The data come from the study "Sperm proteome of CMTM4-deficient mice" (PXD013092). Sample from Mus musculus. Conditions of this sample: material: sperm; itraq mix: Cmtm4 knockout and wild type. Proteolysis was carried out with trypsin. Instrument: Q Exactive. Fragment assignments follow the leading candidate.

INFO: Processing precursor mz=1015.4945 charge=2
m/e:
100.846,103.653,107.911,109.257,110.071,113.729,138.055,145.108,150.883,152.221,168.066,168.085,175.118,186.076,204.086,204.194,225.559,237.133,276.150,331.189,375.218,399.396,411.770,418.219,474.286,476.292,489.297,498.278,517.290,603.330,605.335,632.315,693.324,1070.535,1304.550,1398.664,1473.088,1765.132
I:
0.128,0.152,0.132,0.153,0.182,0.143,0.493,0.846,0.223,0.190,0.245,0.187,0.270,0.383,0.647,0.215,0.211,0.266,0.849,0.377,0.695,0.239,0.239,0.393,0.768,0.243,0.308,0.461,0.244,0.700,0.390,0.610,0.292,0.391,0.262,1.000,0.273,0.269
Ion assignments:
- 175.12: y1 +R
- 498.28: y4 +HVS
- 1070.54: y9
- 1398.66: y13
- 331.19: b1 +[iTRAQ4plex]-W
- 418.22: b2 +S
- 517.29: b3 +V
- 632.32: b4 +D
- 489.30: a3
- 110.07: H immonium
- 145.11: tag ion
Sequence: [iTRAQ4plex]-WSVDGPSSPAFQEHVSR
Est. probability: 0.90
Could also be: n/a
Modified residues: an iTRAQ 4-plex tag on the N-terminus
Formula: C87[13C]3H132N25[15N]O28
Theoretical neutral mass: 2028.9775 Da
Bond coverage: 7 of 16
Source protein: Lanosterol synthase (Lss, Q8BLN5)
Protein positions: 349-365
Taxon: Mus musculus
Precursor neutral mass: 2028.974 Da
Residues the ladder does not order: G5-S8, P9-E13, H14-S16